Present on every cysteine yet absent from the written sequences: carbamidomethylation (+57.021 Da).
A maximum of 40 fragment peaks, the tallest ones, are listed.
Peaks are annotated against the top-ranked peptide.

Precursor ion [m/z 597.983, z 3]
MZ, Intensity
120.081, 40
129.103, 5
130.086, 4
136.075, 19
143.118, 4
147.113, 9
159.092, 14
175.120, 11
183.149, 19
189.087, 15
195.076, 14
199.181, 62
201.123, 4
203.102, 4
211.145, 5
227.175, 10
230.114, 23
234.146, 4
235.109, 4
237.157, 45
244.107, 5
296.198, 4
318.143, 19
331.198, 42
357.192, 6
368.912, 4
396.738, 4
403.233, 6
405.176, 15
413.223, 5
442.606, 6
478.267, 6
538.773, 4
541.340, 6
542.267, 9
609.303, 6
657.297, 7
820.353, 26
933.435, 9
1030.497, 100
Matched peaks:
- y1, 175.120
- y3, 413.223
- y4, 542.267
- y5, 657.297
- y6, 820.353
- y7, 933.435
- y8, 1030.497
- b2, 227.175
- b3-H2O, 296.198
- a2, 199.181
- IP-CO internal, 183.149
- ST internal, 189.087
- IS internal, 201.123
- IP internal, 211.145
- FS internal, 235.109
- F immonium, 120.081
- Y immonium, 136.075
Rank 1: LISTFSIPLYDETHR (prob. 99%)
Modified residues: none; Calculated mass: 1790.9203 Da; Matched intensity: 58%; Cleavages seen: 8 of 14; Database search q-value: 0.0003; From protein: Methyl-accepting chemotaxis protein (HMPREF9195_00557, A0AA87TFQ9); Location: 151-165; Precursor neutral mass: 1790.927 Da; Residues whose order the peaks leave open: S3-I7, T13-H14

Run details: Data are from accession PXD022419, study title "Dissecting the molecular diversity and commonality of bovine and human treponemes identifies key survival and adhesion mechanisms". Recorded for this sample: material: cell pellet. Digestion: trypsin. For these measurements the instrument was Q Exactive.